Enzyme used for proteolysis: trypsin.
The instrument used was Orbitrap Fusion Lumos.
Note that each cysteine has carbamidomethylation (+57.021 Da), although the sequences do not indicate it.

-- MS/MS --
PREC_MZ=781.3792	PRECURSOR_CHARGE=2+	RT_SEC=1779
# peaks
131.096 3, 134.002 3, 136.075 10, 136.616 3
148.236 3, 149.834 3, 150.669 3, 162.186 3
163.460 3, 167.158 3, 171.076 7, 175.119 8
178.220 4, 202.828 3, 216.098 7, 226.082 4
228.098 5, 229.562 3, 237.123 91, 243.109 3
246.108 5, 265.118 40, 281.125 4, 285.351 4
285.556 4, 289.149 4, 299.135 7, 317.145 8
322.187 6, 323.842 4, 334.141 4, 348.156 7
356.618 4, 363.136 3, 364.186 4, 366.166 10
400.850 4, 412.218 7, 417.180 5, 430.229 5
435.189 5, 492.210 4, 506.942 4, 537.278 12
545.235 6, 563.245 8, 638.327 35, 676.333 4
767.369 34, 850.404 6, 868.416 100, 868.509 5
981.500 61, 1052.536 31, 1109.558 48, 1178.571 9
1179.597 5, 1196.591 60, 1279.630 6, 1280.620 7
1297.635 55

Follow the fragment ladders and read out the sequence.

The precursor at m/z 781.3792 with charge 2+ has a neutral mass of 1560.744 Da.

Reading the y ions from the C-terminus, with water plus a proton (19.018) as the start:
y1 175.119: +156.101 = R
y2 322.187: +147.068 = F
y4 537.278: +215.091 = a mass that would fit N + T, or Q + S
y5 638.327: +101.049 = T
y6 767.369: +129.042 = E
y7 868.416: +101.047 = T
y8 981.500: +113.084 = L/I
y9 1052.536: +71.036 = A
y10 1109.558: +57.022 = G
y11 1196.591: +87.033 = S
y12 1297.635: +101.044 = T
Subtract the last y ion from the whole peptide (MH+): 264.12 = a mass that would fit T + Y

b ladder, read from the N-terminal end, beginning with a proton (1.007):
b2 265.118: +264.111 = a mass that would fit T + Y
b3 366.166: +101.048 = T

What the steps support is [264.111 Da]TSGALTET[215.091 Da]FR; they leave the rest open. L stands for leucine or isoleucine, which have the same mass.

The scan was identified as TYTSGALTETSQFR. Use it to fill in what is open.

- TY: calculated 264.111, observed 264.111
- SQ: calculated 215.091, observed 215.091
Whole peptide: calculated 1560.742 Da, measured 1560.744.

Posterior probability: 0.99
Peaks accounted for:
868.416 y7
237.123 a2
981.500 y8
1196.591 y11
1297.635 y12
1109.558 y10
265.118 b2
638.327 y5
767.369 y6
1052.536 y9
537.278 y4
366.166 b3
136.075 imm. Y
1178.571 y11-H2O
175.119 y1
317.145 internal-TSQ
563.245 b6-H2O
216.098 internal-SQ
299.135 internal-TSQ-H2O
348.156 b3-H2O
1280.620 y12-NH3
1279.630 y12-H2O
322.187 y2
850.404 y7-H2O
228.098 internal-TSG-H2O
435.189 b4-H2O
246.108 internal-TSG
676.333 b7-H2O
492.210 b5-H2O